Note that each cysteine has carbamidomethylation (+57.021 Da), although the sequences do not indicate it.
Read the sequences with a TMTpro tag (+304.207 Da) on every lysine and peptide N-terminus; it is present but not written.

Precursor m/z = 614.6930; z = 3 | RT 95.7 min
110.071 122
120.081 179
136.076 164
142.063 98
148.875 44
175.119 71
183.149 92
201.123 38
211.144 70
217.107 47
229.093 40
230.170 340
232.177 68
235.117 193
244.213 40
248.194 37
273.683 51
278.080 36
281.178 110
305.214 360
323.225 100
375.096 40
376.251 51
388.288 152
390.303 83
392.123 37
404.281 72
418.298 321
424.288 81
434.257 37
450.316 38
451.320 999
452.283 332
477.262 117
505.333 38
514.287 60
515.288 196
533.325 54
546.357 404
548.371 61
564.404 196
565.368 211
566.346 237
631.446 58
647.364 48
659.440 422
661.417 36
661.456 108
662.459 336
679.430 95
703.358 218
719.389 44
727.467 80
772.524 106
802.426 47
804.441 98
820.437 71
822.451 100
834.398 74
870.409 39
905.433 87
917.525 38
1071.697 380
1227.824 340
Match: IQLINNM[Dioxidation]LDK
Confidence: very likely
Elemental formula: C68[13C]14H142N16[15N]4O24S | Monoisotopic mass: 1841.0578 Da | Precursor error: -0.3 ppm | Species: Mus musculus | Measured neutral mass: 1841.057 Da | Order not shown by the fragments: N5-M7
Marked peaks: 451.320 (y1), 659.440 (b3), 546.357 (b2), 305.214 (intact tag), 418.298 (b1), 566.346 (y2), 772.524 (b4), 679.430 (y3), 390.303 (a1), 631.446 (a3), 392.123 (int(NNM[Dioxidation])), 661.417 (y3-18)

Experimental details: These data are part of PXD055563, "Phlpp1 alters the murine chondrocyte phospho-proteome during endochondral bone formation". Sample: Mus musculus. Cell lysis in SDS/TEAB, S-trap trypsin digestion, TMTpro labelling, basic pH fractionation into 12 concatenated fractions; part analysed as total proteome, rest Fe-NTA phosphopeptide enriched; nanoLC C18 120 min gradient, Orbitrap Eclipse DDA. Digestion: trypsin.